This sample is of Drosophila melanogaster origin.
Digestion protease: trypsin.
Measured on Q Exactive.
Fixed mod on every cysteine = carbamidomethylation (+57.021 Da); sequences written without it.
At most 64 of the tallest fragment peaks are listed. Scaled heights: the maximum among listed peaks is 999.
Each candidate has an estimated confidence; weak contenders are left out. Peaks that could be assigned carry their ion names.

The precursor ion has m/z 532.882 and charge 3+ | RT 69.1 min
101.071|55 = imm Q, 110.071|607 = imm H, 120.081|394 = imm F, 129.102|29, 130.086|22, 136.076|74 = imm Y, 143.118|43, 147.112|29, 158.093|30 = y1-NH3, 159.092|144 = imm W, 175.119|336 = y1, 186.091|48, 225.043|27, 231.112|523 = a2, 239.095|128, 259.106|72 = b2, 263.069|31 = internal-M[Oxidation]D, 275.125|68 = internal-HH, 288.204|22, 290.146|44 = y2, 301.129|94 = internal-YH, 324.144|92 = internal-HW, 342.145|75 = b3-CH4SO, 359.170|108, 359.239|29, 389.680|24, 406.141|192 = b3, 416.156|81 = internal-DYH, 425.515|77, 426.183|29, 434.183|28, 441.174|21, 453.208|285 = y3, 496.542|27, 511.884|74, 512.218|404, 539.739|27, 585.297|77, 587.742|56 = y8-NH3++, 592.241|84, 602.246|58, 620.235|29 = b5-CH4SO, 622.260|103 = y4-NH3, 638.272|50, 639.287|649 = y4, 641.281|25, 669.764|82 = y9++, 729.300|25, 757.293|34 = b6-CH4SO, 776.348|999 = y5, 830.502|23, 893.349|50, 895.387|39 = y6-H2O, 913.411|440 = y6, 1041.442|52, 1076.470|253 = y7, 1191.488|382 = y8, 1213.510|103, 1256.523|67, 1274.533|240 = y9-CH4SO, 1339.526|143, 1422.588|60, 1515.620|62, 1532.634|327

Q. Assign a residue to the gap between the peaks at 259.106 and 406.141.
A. The spacing comes out at 147.035. That corresponds to methionine (M) with oxidation, residue mass 147.035.

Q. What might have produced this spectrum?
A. [Gln->pyro-Glu]-QFM[Oxidation]DYHHWYDR
Reliability: 0.99

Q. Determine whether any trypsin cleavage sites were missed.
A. Zero.

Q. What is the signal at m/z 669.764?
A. m/z 669.764 is y9++: the last 9 residues (MDYHHWYDR), charge 2+.